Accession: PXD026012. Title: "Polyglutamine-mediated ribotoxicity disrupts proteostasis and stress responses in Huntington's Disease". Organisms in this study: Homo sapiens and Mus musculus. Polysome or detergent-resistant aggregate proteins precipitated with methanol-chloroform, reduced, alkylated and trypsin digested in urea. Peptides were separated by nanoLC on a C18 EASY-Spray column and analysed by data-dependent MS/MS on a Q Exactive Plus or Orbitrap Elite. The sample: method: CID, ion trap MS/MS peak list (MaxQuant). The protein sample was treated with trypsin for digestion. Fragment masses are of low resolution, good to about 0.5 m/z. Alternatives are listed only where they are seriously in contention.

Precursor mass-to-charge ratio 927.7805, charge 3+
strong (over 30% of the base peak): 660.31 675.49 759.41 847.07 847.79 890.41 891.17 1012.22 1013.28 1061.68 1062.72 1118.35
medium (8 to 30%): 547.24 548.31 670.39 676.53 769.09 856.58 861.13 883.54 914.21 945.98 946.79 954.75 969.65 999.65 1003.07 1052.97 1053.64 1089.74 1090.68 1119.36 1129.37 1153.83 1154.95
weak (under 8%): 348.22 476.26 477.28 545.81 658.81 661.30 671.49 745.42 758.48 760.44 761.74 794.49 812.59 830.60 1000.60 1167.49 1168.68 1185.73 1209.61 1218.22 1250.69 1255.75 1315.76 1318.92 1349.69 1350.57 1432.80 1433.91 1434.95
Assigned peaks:
y11	1349.69
y14²⁺	847.07
y15²⁺	890.41
y16²⁺	954.75
y17²⁺	1012.22
y18²⁺	1061.68
y19²⁺	1118.35
y20²⁺	1153.83
y21²⁺	1218.22
y21³⁺	812.59
b4	476.26
b5	547.24
b6	660.31
b7	759.41
b10	1089.74
b13	1432.80
y6-NH3	745.42
y17-H2O²⁺	1003.07
y18-NH3²⁺ or y18-H2O²⁺	1052.97
b5 isotope	548.31
b6 isotope	661.30
b7 isotope	760.44
b10 isotope	1090.68
y11 isotope	1350.57
Possible sequences:
* [Carbamyl]-GVFEAIVDQSPFVPEETMEEQKTK | low
Observed mass: 2780.320 Da